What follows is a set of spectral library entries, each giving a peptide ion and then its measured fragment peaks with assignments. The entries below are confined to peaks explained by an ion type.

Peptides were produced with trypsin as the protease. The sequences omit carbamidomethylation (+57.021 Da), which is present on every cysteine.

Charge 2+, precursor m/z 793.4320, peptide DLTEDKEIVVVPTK
#1 330.160 <3> b3+
#2 345.209 <8> y3+
#3 444.274 <3> y4+
#4 642.420 <2> y6+
#5 679.372 <2> y12++
#6 831.369 <2> b7+
#7 884.544 <1> y8+
#8 944.450 <3> b8+
#9 1585.859 <100> p+
Probability correct: 99%

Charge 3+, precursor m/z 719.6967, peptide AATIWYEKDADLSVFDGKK
#1 244.128 <7> b3+
#2 332.223 <5> y3+
#3 543.290 <12> b5+
#4 594.321 <37> y5+
#5 632.794 <8> b11++
#6 688.338 <7> b6-H2O+
#7 693.383 <10> y6+
#8 713.685 <7> p-H2O+++
#9 780.426 <33> y7+
#10 807.900 <23> y14++
#11 893.506 <7> y8+
#12 1322.684 <12> y12+
#13 1446.680 <13> b13-H2O+
#14 1800.881 <39> y15+
#15 1913.967 <32> y16+
#16 2015.000 <35> y17+
#17 2157.072 <100> p+
Probability correct: 99%

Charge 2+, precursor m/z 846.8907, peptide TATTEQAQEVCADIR
#1 288.196 <7> y2+
#2 357.171 <6> b4-H2O+
#3 403.237 <3> y3+
#4 460.198 <3> int(TTEQ)
#5 474.262 <6> y4+
#6 486.212 <10> b5-H2O+
#7 504.223 <8> b5+
#8 614.271 <5> b6-H2O+
#9 632.281 <9> b6+
#10 634.292 <16> y5+
#11 685.314 <3> b7-H2O+
#12 733.358 <14> y6+
#13 813.366 <2> b8-H2O+
#14 831.370 <9> b8+
#15 844.394 <2> y7-H2O+
#16 862.402 <10> y7+
#17 960.422 <5> b9+
#18 990.463 <10> y8+
#19 1042.483 <1> b10-NH3+
#20 1059.497 <3> b10+
#21 1189.558 <6> y10+
#22 1419.640 <8> y12+
#23 1502.667 <4> y13-H2O+
#24 1520.692 <11> y13+
#25 1692.773 <100> p+
Probability correct: 99%

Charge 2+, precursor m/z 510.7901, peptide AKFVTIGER
#1 200.134 <3> b2+
#2 287.130 <1> y2-NH3+
#3 304.162 <9> y2+
#4 329.191 <6> b3-H2O+
#5 330.178 <5> b3-NH3+
#6 344.151 <4> y3-NH3+
#7 347.213 <4> b3+
#8 348.185 <4> int(FVT)
#9 361.177 <9> y3+
#10 375.233 <2> int(KFV)
#11 418.276 <4> a4+
#12 446.270 <8> b4+
#13 457.232 <2> y4-NH3+
#14 474.261 <9> y4+
#15 519.326 <2> a5+
#16 530.286 <2> b5-NH3+
#17 547.316 <2> b5+
#18 557.296 <3> y5-H2O+
#19 558.284 <4> y5-NH3+
#20 575.309 <65> y5+
#21 660.388 <1> b6+
#22 674.378 <66> y6+
#23 804.416 <3> y7-NH3+
#24 821.447 <100> y7+
#25 949.537 <18> y8+
#26 1020.572 <41> p+
Probability correct: 99%

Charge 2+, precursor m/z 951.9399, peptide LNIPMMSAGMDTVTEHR
#1 312.172 <3> y2+
#2 341.213 <4> b3+
#3 441.213 <4> y3+
#4 447.172 <2> int(PMMS)
#5 667.805 <2> y12++
#6 700.350 <4> b6+
#7 742.394 <2> y6+
#8 787.376 <4> b7+
#9 838.377 <7> y15++
#10 858.419 <1> b8+
#11 1045.468 <5> y9+
#12 1203.537 <5> y11+
#13 1562.674 <63> y14+
#14 1675.755 <13> y15+
#15 1902.874 <100> p+
Probability correct: 99%